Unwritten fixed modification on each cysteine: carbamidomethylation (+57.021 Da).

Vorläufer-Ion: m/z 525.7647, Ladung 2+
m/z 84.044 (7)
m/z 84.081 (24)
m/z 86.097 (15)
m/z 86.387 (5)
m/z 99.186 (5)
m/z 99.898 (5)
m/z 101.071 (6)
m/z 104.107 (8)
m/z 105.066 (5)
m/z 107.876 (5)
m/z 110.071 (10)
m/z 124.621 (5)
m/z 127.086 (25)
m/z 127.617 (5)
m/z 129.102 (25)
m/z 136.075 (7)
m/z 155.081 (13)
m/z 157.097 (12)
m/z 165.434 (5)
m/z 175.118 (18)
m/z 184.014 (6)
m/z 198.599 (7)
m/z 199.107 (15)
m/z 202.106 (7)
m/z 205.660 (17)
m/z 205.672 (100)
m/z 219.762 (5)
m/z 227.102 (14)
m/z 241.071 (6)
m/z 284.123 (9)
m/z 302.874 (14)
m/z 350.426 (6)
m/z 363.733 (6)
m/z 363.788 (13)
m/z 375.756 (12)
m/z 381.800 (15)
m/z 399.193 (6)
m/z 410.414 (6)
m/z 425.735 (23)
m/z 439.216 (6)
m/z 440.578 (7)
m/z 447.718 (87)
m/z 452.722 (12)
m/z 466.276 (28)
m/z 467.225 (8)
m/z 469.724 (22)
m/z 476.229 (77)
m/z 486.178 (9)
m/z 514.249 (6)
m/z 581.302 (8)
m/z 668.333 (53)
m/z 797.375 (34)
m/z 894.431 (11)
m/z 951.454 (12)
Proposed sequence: VGPESDKYR, probability 0.99
Modified residues: none | Molecular formula: C45H71N13O16 | Theoretical neutral mass: 1049.5142 Da | Precursor mass error: +0.6 ppm | Cleavages seen: 7 of 8 | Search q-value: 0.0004 | Protein match: Fibrinogen gamma chain (Fgg, Q8VCM7) | Protein's organism: Mus musculus | Precursor neutral mass: 1049.515 Da | Order taken from the database: K7-Y8
Annotation:
y1	175.118
y3	466.276
y4	581.302
y5	668.333
y6	797.375
y6^2	399.193
y7	894.431
y7^2	447.718
y8	951.454
y8^2	476.229
b2	157.097
y8-18^2	467.225
a2	129.102
int. GP-28	127.086
int. GP	155.081
int. PE-28	199.107
int. PE	227.102
int. GPE	284.123
Imm-E-18	84.044
Imm-K-17	84.081
Imm-Y	136.075

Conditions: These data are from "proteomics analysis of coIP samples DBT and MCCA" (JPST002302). Sample source (organism): Mus musculus. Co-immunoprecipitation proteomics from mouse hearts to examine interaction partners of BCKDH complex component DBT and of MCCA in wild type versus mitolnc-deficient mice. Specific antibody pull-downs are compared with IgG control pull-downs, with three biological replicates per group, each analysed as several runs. Sample conditions: genotype: wild type; treatment: IgG control pull-down. Digestion was done with trypsin. Spectra were recorded on Q Exactive using HCD fragmentation.